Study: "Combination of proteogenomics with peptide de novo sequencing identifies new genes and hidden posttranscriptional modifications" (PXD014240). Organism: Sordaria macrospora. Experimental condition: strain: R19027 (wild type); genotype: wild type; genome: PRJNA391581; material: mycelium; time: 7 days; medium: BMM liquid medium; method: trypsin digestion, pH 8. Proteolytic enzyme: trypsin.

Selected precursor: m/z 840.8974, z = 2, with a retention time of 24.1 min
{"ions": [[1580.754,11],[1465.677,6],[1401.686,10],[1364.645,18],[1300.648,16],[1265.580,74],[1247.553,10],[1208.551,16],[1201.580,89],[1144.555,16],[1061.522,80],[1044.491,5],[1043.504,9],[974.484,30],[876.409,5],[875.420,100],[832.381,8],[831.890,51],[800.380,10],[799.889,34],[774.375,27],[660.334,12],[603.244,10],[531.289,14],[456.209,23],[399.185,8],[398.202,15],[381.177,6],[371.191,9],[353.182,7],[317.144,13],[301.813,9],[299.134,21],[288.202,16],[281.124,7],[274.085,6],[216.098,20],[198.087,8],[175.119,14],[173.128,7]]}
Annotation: y1 +R (175.119), y2 +L (288.202), y4 +NE (531.289), y5 +E (660.334), y6 +N (774.375), y7 +T (875.420), y8 +V (974.484), y9 +S (1061.522), y10 +M(+15.99) (1208.551), y11 +G (1265.580), y12 +V (1364.645), y13 +T (1465.677), b2 +QS (216.098), b3 +T (317.144), y9-H2O (1043.504), y9-NH3 (1044.491), y10-CH4SO (1144.555), y11-CH4SO (1201.580), y11-H2O (1247.553), y12-CH4SO (1300.648), b2-H2O (198.087), b3-H2O (299.134), b4-H2O (398.202), b4-NH3 (399.185), b5-NH3 (456.209), b6-NH3 (603.244), p-H2O++ (831.890), p-NH3++ (832.381)
Peptide: QSTVGM(+15.99)SVTNENELR (0.99)
Modified residues: oxidation on M6
Formula: C66H113N21O28S
Mass error: +1.1 ppm
Backbone bonds with an ion: 12 of 14
Species: Sordaria macrospora
Neutral mass: 1679.780 Da
Stretches of unproven order: Q1-S2, N12-E13